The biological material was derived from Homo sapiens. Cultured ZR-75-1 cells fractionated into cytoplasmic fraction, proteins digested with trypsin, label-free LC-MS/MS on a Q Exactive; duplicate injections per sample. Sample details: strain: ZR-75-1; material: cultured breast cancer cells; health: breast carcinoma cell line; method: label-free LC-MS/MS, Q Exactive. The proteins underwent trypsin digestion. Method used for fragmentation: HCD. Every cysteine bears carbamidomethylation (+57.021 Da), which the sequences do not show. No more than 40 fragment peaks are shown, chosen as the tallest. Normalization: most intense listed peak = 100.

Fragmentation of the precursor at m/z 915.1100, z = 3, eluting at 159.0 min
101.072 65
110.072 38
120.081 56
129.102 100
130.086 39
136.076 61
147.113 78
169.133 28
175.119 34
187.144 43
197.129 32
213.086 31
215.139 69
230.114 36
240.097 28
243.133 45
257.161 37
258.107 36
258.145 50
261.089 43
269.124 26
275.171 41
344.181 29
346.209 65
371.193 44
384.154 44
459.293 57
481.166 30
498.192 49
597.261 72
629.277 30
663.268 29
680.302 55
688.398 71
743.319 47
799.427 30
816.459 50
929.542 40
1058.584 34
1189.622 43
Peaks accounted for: 147.11 is y1 +K, 275.17 is y2 +Q, 346.21 is y3 +A, 459.29 is y4 +L, 688.40 is y6 +TQ, 816.46 is y7 +Q, 929.54 is y8 +L, 1058.58 is y9 +E, 1189.62 is y10 +M, 243.13 is b2 +LE, 371.19 is b3 +Q, 629.28 is b5 +EE, 743.32 is b6 +N, 129.10 is y1-18, 130.09 is y1-17, 257.16 is y2-18, 258.15 is y2-17, 799.43 is y7-17, 215.14 is a2, 230.11 is QT internal, 240.10 is EQ-18 internal, 258.11 is EQ internal, 261.09 is ME internal, 269.12 is NPG internal, 384.15 is PGND internal, 101.07 is Imm-Q
Peptide matches:
  LEQEENPGNDN(deam)VTIMELQTQLAQK (low, 55%)
  LEQEENPGN(deam)DNVTIMELQTQLAQK (very low, 35%)
  LEQEENPGNDNVTIMELQTQLAQK selected as M+1 (very low, 5%)
Source protein: Golgin subfamily A member 4 (GOLGA4, Q13439) | Protein positions: 2092-2115 | Neutral mass: 2742.308 Da